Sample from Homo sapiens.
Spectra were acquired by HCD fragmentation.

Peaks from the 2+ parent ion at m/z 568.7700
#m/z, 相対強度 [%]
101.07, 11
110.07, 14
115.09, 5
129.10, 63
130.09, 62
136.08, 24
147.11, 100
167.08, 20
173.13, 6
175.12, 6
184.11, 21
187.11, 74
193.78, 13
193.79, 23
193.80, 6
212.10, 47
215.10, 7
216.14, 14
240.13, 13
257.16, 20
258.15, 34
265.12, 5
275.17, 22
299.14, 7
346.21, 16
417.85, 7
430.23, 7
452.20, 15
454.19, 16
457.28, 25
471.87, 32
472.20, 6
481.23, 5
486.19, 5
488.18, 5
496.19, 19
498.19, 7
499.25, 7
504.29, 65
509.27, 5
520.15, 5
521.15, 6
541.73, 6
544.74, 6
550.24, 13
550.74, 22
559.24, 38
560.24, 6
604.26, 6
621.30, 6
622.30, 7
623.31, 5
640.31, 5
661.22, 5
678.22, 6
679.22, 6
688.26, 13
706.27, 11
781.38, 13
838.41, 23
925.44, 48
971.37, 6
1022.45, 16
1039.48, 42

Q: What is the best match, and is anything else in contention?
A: PNSGGTNYAQK 99%

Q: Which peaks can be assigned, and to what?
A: imm Q at 101.07 | y1-H2O at 129.10 | y1-NH3 at 130.09 | imm Y at 136.08 | y1 at 147.11 | a2 at 184.11 | b2 at 212.10 | y2-H2O at 257.16 | y2-NH3 at 258.15 | y2 at 275.17 | b3 at 299.14 | y3 at 346.21 | y4 at 509.27 | y5 at 623.31 | y7 at 781.38 | y8 at 838.41 | y9 at 925.44 | y10-NH3 at 1022.45 | y10 at 1039.48

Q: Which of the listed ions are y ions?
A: y1, y2, y3, y4, y5, y7, y8, y9 and y10.

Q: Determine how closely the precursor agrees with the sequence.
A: With a calculated m/z of 568.7702, the error comes to -0.3 ppm.

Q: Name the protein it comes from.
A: Immunoglobulin heavy variable 1-2 (IGHV1-2, P23083), residues 72 to 82.